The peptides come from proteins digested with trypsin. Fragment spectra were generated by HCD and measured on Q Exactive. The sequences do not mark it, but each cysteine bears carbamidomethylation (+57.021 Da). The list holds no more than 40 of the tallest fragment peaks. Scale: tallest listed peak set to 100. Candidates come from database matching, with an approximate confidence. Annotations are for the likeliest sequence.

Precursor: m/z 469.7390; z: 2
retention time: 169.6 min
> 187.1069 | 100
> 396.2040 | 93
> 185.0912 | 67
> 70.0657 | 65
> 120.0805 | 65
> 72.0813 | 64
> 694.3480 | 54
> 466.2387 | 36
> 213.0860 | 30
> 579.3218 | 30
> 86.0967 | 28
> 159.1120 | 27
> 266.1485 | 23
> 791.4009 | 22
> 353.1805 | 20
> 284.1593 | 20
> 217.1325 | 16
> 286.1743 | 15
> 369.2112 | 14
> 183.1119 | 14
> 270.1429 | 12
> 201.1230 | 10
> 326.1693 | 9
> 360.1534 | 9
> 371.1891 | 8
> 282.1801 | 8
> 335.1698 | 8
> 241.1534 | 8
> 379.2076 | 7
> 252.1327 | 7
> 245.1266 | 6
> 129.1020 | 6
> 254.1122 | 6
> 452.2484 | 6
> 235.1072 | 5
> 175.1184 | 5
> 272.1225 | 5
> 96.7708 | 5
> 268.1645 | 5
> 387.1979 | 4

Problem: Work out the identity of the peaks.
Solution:
- y1 +R, 175.1184
- y3 +FG, 379.2076
- y4 +S, 466.2387
- y5 +I, 579.3218
- y6 +D, 694.3480
- y7 +P, 791.4009
- y7(2+), 396.2040
- b2 +FP, 245.1266
- b3 +D, 360.1534
- y7-H2O(2+), 387.1979
- a2, 217.1325
- int. IS-H2O, 183.1119
- int. PD-CO, 185.0912
- int. IS, 201.1230
- int. PD, 213.0860
- int. SF, 235.1072
- int. PDI, 326.1693
- imm(P), 70.0657
- imm(L/I), 86.0967
- imm(F), 120.0805

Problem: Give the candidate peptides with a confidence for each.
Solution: FPDISFGR
Confidence: confident

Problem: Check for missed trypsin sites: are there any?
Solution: None.

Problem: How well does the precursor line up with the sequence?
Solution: We calculate m/z 469.7402, so the error is -2.5 ppm.

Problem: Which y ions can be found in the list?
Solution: y1, y3, y4, y5, y6 and y7.

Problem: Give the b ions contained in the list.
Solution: b2 and b3.